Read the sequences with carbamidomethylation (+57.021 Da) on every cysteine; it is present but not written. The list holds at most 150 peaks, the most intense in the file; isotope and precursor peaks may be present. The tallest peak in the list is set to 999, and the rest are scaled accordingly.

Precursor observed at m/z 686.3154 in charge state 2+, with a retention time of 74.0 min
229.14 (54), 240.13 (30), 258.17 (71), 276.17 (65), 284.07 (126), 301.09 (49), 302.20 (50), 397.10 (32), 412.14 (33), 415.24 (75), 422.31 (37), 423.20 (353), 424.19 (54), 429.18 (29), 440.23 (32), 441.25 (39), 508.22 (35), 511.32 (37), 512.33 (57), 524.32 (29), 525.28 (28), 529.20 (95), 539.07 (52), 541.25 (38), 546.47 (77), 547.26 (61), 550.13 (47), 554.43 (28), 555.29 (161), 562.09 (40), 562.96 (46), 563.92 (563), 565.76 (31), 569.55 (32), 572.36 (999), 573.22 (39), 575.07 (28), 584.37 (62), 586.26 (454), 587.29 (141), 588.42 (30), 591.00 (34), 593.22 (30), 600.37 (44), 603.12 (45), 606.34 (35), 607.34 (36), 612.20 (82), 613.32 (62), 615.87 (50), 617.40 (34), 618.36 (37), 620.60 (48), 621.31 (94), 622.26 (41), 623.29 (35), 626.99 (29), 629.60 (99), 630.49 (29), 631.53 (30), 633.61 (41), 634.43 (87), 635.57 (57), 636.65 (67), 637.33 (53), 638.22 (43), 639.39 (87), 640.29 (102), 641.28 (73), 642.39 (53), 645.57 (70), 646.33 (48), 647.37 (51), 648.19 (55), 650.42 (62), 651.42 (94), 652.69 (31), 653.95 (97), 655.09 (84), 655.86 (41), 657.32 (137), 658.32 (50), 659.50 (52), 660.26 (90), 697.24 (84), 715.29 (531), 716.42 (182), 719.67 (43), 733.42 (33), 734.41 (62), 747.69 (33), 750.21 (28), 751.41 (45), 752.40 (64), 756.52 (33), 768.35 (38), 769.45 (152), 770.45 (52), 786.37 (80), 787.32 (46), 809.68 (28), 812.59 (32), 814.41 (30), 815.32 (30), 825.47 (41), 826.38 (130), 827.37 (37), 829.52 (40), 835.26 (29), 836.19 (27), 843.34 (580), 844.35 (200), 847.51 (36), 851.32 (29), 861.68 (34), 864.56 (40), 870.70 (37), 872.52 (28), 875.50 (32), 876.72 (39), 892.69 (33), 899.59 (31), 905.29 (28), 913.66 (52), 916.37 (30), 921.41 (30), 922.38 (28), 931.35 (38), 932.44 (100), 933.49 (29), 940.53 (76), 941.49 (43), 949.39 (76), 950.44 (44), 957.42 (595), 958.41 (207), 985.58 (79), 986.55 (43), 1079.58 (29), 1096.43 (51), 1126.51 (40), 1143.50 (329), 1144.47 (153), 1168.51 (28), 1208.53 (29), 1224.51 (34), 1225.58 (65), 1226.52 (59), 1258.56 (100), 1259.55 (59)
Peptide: LDWNQEYFEK (almost certain, 99%)
Formula: C64H86N14O20
Theoretical neutral mass: 1370.6143 Da
Error: +1.4 ppm
Bonds covered: 9 of 9
Source protein: Uncharacterized protein (mhp539, Q600B7)
Taxon: Mesomycoplasma hyopneumoniae
Neutral mass: 1370.616 Da
Ion assignments: y2 276.17, y3 423.20, y4 586.26, y5 715.29, y6 843.34, y7 957.42, y8 1143.50, y8++ 572.36, y9 1258.56, b2 229.14, b3 415.24, b4 529.20, b5 657.32, b6 786.37, b7 949.39, b8 1096.43, b9 1225.58, y2-H2O 258.17, y5-H2O 697.24, y6-NH3 826.38, b5-NH3 640.29, b6-H2O 768.35, b7-H2O 931.35, b7-NH3 932.44, y3 isotope 424.19, y4 isotope 587.29, b5 isotope 658.32, y5 isotope 716.42, b6 isotope 787.32, y6-NH3 isotope 827.37, y6 isotope 844.35, b7-NH3 isotope 933.49, b7 isotope 950.44, y7 isotope 958.41, y8 isotope 1144.47, b9 isotope 1226.52, y9 isotope 1259.55

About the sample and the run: The study's record names Mesomycoplasma hyopneumoniae 232 and Mycoplasma feriruminatoris. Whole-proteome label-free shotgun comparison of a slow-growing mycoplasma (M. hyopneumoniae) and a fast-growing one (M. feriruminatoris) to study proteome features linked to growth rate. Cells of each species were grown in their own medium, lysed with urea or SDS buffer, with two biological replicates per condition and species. Sample details: strain: 232; material: cells; medium: Hayflick medium without glucose with 0.5% sodium pyruvate; time: 48 h growth. Proteins were subjected to digestion with trypsin. Spectra were recorded on LTQ Orbitrap Velos using CID fragmentation. Fragment tolerance: 0.5 m/z.